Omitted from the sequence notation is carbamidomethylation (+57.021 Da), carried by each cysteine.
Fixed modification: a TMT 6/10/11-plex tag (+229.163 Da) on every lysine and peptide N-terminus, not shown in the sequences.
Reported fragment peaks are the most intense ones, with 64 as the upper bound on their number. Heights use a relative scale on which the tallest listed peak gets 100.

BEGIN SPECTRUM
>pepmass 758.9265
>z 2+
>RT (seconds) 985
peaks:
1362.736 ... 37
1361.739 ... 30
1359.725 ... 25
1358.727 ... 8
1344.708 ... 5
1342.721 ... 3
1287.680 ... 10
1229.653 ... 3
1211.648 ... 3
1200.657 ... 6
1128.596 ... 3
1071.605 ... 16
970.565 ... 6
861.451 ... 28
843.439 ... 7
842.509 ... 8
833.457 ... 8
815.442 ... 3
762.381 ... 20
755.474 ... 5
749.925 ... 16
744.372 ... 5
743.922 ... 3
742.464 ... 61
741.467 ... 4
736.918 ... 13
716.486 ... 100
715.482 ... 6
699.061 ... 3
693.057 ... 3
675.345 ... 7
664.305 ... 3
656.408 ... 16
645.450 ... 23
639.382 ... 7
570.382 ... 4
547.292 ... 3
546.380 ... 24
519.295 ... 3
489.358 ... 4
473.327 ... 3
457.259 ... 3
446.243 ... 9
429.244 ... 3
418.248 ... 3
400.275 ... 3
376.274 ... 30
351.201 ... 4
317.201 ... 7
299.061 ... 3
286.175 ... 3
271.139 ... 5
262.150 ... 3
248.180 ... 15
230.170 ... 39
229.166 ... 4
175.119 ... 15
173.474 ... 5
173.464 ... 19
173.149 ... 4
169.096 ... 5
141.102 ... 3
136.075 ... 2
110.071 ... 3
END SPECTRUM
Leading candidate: SETQSVPIGTIR
Confidence in the match: secure
Modifications: only the fixed ones
Calculated mass: 1515.8460 Da
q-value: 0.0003
Source protein: Glucosamine 6-phosphate N-acetyltransferase (CTHT_0015360, G0S1Z1)
Residues: 104-115
Stretches of unproven order: P7-G9
Explained peaks:
* 175.119 = y1
* 230.170 = whole tag
* 317.201 = b1
* 418.248 = a2
* 429.244 = y4-17
* 446.243 = b2
* 519.295 = a3
* 547.292 = b3
* 639.382 = y6-17
* 656.408 = y6
* 675.345 = b4
* 744.372 = b5-18
* 749.925 = precursor-18^2
* 755.474 = y7
* 762.381 = b5
* 833.457 = a6
* 842.509 = y8
* 843.439 = b6-18
* 861.451 = b6
* 970.565 = y9
* 1128.596 = b9
* 1200.657 = y11
* 1211.648 = b10-18
* 1229.653 = b10

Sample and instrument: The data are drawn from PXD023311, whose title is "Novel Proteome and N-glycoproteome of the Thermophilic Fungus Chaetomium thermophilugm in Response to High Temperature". Material from Thermochaetoides thermophila was analysed. Proteins were digested with trypsin. Which instrument and fragmentation? Q Exactive Plus and HCD.